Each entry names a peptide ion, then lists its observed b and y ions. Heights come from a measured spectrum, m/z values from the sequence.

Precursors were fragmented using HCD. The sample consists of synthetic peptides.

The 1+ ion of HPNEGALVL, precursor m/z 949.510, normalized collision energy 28
235.119 Th / 0.780 "b2+"
349.162 Th / 0.080 "b3+"
478.204 Th / 0.190 "b4+"
606.263 Th / 0.250 "b6+"
715.398 Th / 0.320 "y7+"
719.347 Th / 0.580 "b7+"
812.451 Th / 0.940 "y8+"
818.416 Th / 1.000 "b8+"

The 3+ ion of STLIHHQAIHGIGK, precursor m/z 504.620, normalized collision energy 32
147.113 Th / 0.200 "y1+"
189.087 Th / 0.370 "b2+"
204.134 Th / 0.380 "y2+"
256.153 Th / 0.090 "y5++"
302.171 Th / 0.110 "b3+"
317.218 Th / 0.100 "y3+"
374.240 Th / 0.380 "y4+"
409.219 Th / 0.100 "b7++"
444.738 Th / 0.110 "b8++"
480.772 Th / 0.590 "y9++"
501.280 Th / 0.080 "b9++"
511.299 Th / 0.380 "y5+"
549.302 Th / 1.000 "y10++"
552.314 Th / 0.080 "b5+"
569.809 Th / 0.050 "b10++"
598.320 Th / 0.170 "b11++"
605.844 Th / 0.570 "y11++"
624.383 Th / 0.170 "y6+"
662.386 Th / 0.790 "y12++"
683.373 Th / 0.070 "b13++"
689.373 Th / 0.050 "b6+"
695.420 Th / 0.240 "y7+"
712.910 Th / 0.190 "y13++"
823.478 Th / 0.260 "y8+"
888.469 Th / 0.070 "b8+"
960.537 Th / 0.450 "y9+"
1001.553 Th / 0.120 "b9+"
1097.596 Th / 0.040 "y10+"

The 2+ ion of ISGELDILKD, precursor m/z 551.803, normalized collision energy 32
134.045 Th / 0.010 "y1+"
201.123 Th / 0.300 "b2+"
262.140 Th / 0.310 "y2+"
375.224 Th / 0.210 "y3+"
387.187 Th / 0.110 "b4+"
488.308 Th / 0.100 "y4+"
500.271 Th / 0.060 "b5+"
603.335 Th / 0.130 "y5+"
615.298 Th / 0.270 "b6+"
716.419 Th / 0.150 "y6+"
728.383 Th / 0.160 "b7+"
845.461 Th / 0.060 "y7+"
902.483 Th / 0.550 "y8+"
989.515 Th / 1.000 "y9+"

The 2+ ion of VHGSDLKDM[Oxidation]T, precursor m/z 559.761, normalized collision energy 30
120.066 Th / 0.050 "y1+"
237.135 Th / 0.810 "b2+"
267.101 Th / 0.060 "y2+"
294.156 Th / 0.090 "b3+"
382.128 Th / 0.060 "y3+"
426.714 Th / 0.040 "b8++"
496.215 Th / 0.060 "b5+"
500.232 Th / 0.050 "b9++"
510.223 Th / 1.000 "y4+"
609.299 Th / 0.030 "b6+"
623.307 Th / 0.100 "y5+"
737.394 Th / 0.030 "b7+"
738.334 Th / 0.020 "y6+"
825.366 Th / 0.070 "y7+"
882.387 Th / 0.630 "y8+"